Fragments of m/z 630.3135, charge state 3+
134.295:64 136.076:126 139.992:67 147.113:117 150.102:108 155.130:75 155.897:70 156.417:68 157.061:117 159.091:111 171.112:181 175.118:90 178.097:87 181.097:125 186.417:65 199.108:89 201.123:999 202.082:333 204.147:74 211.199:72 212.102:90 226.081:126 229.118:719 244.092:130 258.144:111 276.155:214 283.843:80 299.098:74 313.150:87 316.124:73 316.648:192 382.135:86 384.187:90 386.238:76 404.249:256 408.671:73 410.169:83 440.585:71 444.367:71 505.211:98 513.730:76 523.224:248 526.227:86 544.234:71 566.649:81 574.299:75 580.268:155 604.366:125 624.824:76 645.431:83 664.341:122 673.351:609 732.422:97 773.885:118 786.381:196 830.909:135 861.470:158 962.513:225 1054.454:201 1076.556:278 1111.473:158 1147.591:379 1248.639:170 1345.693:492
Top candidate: VENSNPTANTEQTVKEK
How sure: very strong, 99%
Modified residues: none | Calculated mass: 1887.9174 Da | Precursor error: +0.7 ppm | Bond coverage: 13 of 16 | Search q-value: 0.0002 | Species: Mus musculus | Order not fixed by the main ion series: V1-E2, S4-N5, T13-V14
Peak assignments: 147.113 y1; 171.112 int PT-CO; 181.097 int PT-H2O; 199.108 int PT; 201.123 a2; 202.082 int NS; 212.102 int NP; 226.081 int EN-H2O; 229.118 b2; 244.092 int EN; 258.144 y2-H2O; 276.155 y2; 313.150 int NPT; 316.124 int NSN; 384.187 int NPTA; 386.238 y3-H2O; 404.249 y3; 526.227 b5-H2O; 544.234 b5; 574.299 y10^2; 604.366 y5; 624.824 y11^2; 664.341 y12-H2O^2; 673.351 y12^2; 732.422 y6; 773.885 y14^2; 830.909 y15^2; 861.470 y7; 962.513 y8; 1076.556 y9; 1147.591 y10; 1248.639 y11; 1345.693 y12

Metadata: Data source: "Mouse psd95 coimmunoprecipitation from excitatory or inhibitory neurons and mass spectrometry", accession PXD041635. The specimen is from Mus musculus. GFP nanobody immunoisolation; DTT reduction, IAA alkylation, TCA/acetone precipitation, trypsin/LysC digestion, HLB desalting; 20% of peptides analysed by nano-LC-MS/MS on a Q Exactive Plus with an 85 min gradient. Recorded for this sample: genotype: PSD95-GFP knock-in, Cre in vGAT inhibitory neurons; neuron type: inhibitory; extract: GFP nanobody pull-down of PSD95 complexes. Digestion protease: trypsin. The experiment used HCD for fragmentation.